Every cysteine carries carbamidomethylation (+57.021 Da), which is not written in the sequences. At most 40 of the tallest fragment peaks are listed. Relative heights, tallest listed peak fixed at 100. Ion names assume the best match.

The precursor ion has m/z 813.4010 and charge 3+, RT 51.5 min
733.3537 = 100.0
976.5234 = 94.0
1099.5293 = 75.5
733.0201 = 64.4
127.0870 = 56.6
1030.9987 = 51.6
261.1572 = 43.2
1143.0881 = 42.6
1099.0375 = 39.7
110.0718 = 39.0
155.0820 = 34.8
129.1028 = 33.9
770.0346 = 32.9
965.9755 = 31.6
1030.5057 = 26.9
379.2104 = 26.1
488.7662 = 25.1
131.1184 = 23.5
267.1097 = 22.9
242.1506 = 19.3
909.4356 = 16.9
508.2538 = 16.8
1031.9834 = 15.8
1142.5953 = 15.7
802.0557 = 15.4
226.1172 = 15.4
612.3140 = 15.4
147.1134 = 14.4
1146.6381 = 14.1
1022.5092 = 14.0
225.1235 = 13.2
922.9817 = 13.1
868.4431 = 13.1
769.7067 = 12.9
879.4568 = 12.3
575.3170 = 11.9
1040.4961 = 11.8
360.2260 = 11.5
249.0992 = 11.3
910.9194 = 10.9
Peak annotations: 147.1134 is y1 +K | 261.1572 is y2 +N | 360.2260 is y3 +V | 575.3170 is y5 +SQ | 909.4356 is y16^2 | 965.9755 is y17^2 +L | 1030.5057 is y18^2 +E | 733.0201 is y19^3 +H | 242.1506 is b2 +IQ | 379.2104 is b3 +H | 508.2538 is b4 +E | 129.1028 is y1-18 | 225.1235 is b2-17 | 733.3537 is b6-17 | 110.0718 is imm. H | 1030.9987 is y18^2 13C
Peptide: IQHELEEAEERADIAESQVNK
Match confidence: good
Runners-up: none
Modified residues: none
Calculated monoisotopic mass: 2437.1721 Da
Precursor mass error: +3.7 ppm
Explained intensity: 45%
Bonds covered: 8 of 20
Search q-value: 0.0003
Neutral mass: 2437.181 Da

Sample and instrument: Species in the dataset: Anolis carolinensis and Pogona vitticeps. Sample details: material: back skin. Proteins were digested with trypsin. Instrument: Orbitrap Exploris 480, HCD.